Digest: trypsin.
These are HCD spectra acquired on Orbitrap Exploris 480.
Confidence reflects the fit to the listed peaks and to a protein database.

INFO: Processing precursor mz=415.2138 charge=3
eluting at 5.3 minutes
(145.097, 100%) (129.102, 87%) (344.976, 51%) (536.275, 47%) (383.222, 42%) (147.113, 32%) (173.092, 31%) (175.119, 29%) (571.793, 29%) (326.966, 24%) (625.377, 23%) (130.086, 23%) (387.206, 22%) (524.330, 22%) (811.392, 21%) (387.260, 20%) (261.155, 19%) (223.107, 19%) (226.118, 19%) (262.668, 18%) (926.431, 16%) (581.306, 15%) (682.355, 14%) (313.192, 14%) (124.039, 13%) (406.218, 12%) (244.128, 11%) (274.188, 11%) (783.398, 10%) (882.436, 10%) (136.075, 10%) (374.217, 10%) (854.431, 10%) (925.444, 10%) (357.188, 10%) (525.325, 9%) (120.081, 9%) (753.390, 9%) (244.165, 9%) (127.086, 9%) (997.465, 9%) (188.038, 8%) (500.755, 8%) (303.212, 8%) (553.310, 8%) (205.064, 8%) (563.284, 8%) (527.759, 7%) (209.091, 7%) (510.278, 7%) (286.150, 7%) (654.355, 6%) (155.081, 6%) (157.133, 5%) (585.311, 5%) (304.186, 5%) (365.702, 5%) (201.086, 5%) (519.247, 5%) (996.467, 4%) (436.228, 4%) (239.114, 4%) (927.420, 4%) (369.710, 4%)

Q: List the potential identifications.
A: TAAERPVEENK - 99%

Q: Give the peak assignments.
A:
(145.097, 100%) [a2] (129.102, 87%) [y1-H2O] (344.976, 51%) [none] (536.275, 47%) [y9^2+] (383.222, 42%) [none] (147.113, 32%) [y1] (173.092, 31%) [b2] (175.119, 29%) [none] (571.793, 29%) [y10^2+] (326.966, 24%) [none] (625.377, 23%) [none] (130.086, 23%) [y1-NH3] (387.206, 22%) [none] (524.330, 22%) [none] (811.392, 21%) [none] (387.260, 20%) [none] (261.155, 19%) [y2] (223.107, 19%) [none] (226.118, 19%) [b3-H2O] (262.668, 18%) [none] (926.431, 16%) [none] (581.306, 15%) [none] (682.355, 14%) [none] (313.192, 14%) [none] (124.039, 13%) [none] (406.218, 12%) [none] (244.128, 11%) [b3] (274.188, 11%) [none] (783.398, 10%) [none] (882.436, 10%) [none] (136.075, 10%) [none] (374.217, 10%) [none] (854.431, 10%) [b8] (925.444, 10%) [none] (357.188, 10%) [int(AER)] (525.325, 9%) [none] (120.081, 9%) [none] (753.390, 9%) [none] (244.165, 9%) [none] (127.086, 9%) [none] (997.465, 9%) [none] (188.038, 8%) [none] (500.755, 8%) [y8^2+] (303.212, 8%) [none] (553.310, 8%) [none] (205.064, 8%) [none] (563.284, 8%) [y10-NH3^2+] (527.759, 7%) [y9-NH3^2+] (209.091, 7%) [none] (510.278, 7%) [none] (286.150, 7%) [none] (654.355, 6%) [none] (155.081, 6%) [b2-H2O] (157.133, 5%) [none] (585.311, 5%) [none] (304.186, 5%) [none] (365.702, 5%) [none] (201.086, 5%) [none] (519.247, 5%) [none] (996.467, 4%) [none] (436.228, 4%) [none] (239.114, 4%) [none] (927.420, 4%) [none] (369.710, 4%) [none]

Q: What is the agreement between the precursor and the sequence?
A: The calculated m/z equals 415.2141; accordingly, the error equals -0.7 ppm.

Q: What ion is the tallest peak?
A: Assignment for m/z 145.097: a2, i.e. the first 2 residues (TA), charge 1+, minus CO.

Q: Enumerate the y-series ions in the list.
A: y1, y2, y8, y9 and y10.

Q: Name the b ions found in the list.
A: b2, b3 and b8.